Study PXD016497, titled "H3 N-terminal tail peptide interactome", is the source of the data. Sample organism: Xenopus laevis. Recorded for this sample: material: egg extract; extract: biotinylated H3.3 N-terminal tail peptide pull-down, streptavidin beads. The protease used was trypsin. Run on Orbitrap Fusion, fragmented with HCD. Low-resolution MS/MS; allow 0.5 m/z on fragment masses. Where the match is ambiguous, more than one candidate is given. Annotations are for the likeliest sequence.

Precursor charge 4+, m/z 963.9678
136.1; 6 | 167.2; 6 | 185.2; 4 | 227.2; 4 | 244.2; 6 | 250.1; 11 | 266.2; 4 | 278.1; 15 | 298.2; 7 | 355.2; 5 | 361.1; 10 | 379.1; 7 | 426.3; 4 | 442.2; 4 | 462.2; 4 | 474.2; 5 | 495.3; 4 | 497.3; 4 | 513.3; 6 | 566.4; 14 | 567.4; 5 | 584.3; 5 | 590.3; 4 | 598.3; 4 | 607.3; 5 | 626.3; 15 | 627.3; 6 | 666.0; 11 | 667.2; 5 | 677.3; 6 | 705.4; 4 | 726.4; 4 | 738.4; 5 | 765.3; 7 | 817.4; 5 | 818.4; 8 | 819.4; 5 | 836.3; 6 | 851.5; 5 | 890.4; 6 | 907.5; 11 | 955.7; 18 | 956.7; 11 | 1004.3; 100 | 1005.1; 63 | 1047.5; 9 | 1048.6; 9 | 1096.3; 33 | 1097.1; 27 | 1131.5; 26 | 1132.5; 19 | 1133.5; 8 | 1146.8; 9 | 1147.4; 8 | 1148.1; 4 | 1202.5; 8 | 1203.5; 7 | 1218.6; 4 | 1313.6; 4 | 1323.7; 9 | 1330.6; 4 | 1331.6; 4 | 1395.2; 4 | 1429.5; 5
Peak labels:
626.3 → y5
1131.5 → y10
566.4 → y10^2+
1202.5 → y11 +A
666.0 → y12^2+ +Q
955.7 → y18^2+
1004.3 → y19^2+ +P
1096.3 → y21^2+ +PS
1146.8 → y22^2+ +T
1395.2 → y28^2+
379.1 → b3 +NYT
607.3 → b5 +LD
765.3 → b7 +SA
836.3 → b8 +A
907.5 → b9 +A
1313.6 → y12-NH3
361.1 → b3-H2O
474.2 → b4-H2O
590.3 → b5-NH3
677.3 → b6-NH3
818.4 → b8-H2O
250.1 → a2
278.1 → y2 or b2
1047.5 → y20^2+ or b11-H2O
136.1 → immonium Y
627.3 → y5 isotope
1132.5 → y10 isotope
1203.5 → y11 isotope
Peptide call: NYTLDSAAAASPSVAAATPSPPPQSAVQAPGSTYPNHMK
Match probability: 90%
Formula: C167H258N46O57S
Theoretical neutral mass: 3851.8425 Da
Mass error: -0.1 ppm
Backbone bonds with an ion: 14 of 38
Observed mass: 3851.842 Da